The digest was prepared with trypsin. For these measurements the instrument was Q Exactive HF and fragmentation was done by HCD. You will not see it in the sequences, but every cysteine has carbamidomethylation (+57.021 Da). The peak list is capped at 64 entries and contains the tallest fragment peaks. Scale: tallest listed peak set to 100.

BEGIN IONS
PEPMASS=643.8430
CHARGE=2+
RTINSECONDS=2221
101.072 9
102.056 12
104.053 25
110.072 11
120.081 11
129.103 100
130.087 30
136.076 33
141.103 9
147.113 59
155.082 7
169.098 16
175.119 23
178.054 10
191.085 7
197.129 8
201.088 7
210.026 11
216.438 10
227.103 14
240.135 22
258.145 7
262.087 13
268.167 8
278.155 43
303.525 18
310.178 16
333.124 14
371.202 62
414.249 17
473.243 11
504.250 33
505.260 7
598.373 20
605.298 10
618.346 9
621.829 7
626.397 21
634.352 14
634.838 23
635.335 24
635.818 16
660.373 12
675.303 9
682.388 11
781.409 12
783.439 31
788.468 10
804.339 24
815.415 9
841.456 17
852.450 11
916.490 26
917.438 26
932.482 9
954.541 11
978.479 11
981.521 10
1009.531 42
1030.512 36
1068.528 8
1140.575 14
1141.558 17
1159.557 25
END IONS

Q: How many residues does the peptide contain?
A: The peptide has 11 residues.

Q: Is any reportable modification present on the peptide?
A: No, none to report.

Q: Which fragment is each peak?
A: 102.056 = imm E; 104.053 = imm M; 129.103 = y_1-H2O; 130.087 = y_1-NH3; 147.113 = y_1; 278.155 = y_2; 371.202 = b_3; 504.250 = y_4; 605.298 = y_5; 634.838 = p-H2O++; 635.335 = p-NH3++; 682.388 = b_6; 783.439 = b_7; 916.490 = y_8; 1009.531 = b_9; 1140.575 = b_10

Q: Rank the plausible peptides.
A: RVDPTLTPEMK
ID confidence: fairly high

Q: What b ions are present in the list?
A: b3, b6, b7, b9 and b10.

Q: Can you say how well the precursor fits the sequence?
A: The theoretical m/z is 643.8423, which gives an error of +1.1 ppm.

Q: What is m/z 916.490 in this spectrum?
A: The ion y_8 accounts for m/z 916.490: the last 8 residues (PTLTPEMK), charge 1+.